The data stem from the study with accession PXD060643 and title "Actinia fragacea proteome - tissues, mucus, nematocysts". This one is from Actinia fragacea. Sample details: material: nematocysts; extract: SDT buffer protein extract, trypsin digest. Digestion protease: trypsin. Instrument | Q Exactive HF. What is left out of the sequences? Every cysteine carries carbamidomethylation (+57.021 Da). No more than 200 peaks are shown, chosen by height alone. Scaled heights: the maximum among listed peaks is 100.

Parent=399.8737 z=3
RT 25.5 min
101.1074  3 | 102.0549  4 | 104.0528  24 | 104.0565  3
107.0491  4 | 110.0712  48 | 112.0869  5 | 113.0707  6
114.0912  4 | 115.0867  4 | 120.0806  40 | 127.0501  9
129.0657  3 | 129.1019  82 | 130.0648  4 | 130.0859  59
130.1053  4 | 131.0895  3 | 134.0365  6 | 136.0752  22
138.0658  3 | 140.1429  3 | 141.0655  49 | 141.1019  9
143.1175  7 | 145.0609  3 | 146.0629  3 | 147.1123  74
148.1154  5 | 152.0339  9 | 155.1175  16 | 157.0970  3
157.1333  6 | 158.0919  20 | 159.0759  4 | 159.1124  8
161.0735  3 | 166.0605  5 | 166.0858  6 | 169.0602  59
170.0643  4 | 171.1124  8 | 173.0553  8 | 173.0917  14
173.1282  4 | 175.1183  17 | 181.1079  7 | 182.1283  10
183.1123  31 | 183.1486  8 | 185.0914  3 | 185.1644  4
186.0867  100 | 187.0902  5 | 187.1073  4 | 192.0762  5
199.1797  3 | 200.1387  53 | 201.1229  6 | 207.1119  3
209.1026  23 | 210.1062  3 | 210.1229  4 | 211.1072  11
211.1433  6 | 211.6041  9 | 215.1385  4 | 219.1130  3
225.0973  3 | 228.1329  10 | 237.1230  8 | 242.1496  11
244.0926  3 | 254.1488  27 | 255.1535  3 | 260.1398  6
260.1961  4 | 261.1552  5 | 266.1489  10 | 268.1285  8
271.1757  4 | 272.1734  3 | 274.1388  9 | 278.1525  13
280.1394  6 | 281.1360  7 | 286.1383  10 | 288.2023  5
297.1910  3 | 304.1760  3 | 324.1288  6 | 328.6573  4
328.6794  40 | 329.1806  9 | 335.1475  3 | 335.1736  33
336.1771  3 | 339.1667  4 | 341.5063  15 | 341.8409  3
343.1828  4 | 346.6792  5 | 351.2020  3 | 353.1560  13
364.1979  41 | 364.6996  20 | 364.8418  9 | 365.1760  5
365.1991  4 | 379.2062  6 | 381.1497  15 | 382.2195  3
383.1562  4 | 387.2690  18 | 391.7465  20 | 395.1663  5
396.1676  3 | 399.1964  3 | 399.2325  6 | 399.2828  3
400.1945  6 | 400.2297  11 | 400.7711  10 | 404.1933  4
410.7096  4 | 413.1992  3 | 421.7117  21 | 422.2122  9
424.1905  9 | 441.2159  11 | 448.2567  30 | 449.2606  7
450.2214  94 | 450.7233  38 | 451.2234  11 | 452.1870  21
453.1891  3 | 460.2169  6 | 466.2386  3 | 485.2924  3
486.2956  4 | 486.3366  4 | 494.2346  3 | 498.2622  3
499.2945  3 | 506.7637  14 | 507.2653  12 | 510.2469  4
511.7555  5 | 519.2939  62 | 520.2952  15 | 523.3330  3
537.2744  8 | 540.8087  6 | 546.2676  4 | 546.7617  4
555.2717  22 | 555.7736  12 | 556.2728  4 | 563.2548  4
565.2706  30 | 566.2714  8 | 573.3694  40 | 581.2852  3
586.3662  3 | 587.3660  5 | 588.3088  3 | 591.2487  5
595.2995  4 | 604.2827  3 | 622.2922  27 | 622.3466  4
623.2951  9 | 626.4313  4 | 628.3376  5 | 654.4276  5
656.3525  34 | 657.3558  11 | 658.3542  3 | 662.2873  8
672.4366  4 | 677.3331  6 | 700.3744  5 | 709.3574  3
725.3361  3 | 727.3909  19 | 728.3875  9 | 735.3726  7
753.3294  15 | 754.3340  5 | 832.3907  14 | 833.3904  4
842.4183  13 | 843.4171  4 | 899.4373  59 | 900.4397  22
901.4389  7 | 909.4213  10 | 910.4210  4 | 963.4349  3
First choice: ANIGDAHALGMK (confidence 99%)
Formula: C50H84N16O16S
Calculated mass: 1196.5972 Da
Intensity explained: 59%
Cleavages seen: 10 of 11
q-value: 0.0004
From protein: alanine transaminase (LOC116300404, A0A6P8ICA3)
Residues: 85-96
Order taken from the database: A1-N2
Peak annotations:
186.0867 b(2)
450.2214 y(9)^2
129.1019 y(1)-H2O
147.1123 y(1)
519.2939 y(5)
169.0602 b(2)-NH3
899.4373 y(9)
130.0859 y(1)-NH3
200.1387 int. NI-CO
110.0712 Imm-H
364.1979 y(7)^2
328.6794 y(6)^2
450.7233 y(9)^2 iso1
656.3525 y(6)
335.1736 y(3)
448.2567 y(4)
104.0528 Imm-M
209.1026 int. AH
555.2717 y(11)-NH3^2
900.4397 y(9) iso1
421.7117 y(8)^2
158.0919 a(2)
364.6996 y(7)^2 iso1
727.3909 y(7)
381.1497 int. GDAH
520.2952 y(5) iso1
506.7637 y(10)^2
842.4183 y(8)
278.1525 y(2)
507.2653 y(10)^2 iso1
555.7736 y(11)-NH3^2 iso1
242.1496 int. ALG
451.2234 y(9)^2 iso2
441.2159 y(9)-H2O^2
657.3558 y(6) iso1
228.1329 int. NI
286.1383 int. IGD
329.1806 y(6)^2 iso1
422.2122 y(8)^2 iso1
728.3875 y(7) iso1
173.0553 int. GD
171.1124 int. IG
662.2873 b(7)-NH3
143.1175 int. IG-CO
181.1079 int. AH-CO
901.4389 y(9) iso2
449.2606 y(4) iso1
280.1394 int. AHA
324.1288 int. DAH
379.2062 int. HALG
260.1398 y(2)-H2O
395.1663 int. DAHA
148.1154 y(1) iso1
187.0902 b(2) iso1
271.1757 a(3)
556.2728 y(11)-NH3^2 iso2
339.1667 b(4)-NH3
843.4171 y(8) iso1
170.0643 b(2)-NH3 iso1
130.1053 y(1)-H2O iso1
365.1991 y(7)^2 iso2
658.3542 y(6) iso2
101.1074 Imm-K
145.0609 int. GD-CO
413.1992 y(8)-NH3^2
396.1676 int. DAHA iso1
244.0926 int. GDA
131.0895 y(1)-NH3 iso1
210.1062 int. AH iso1
336.1771 y(3) iso1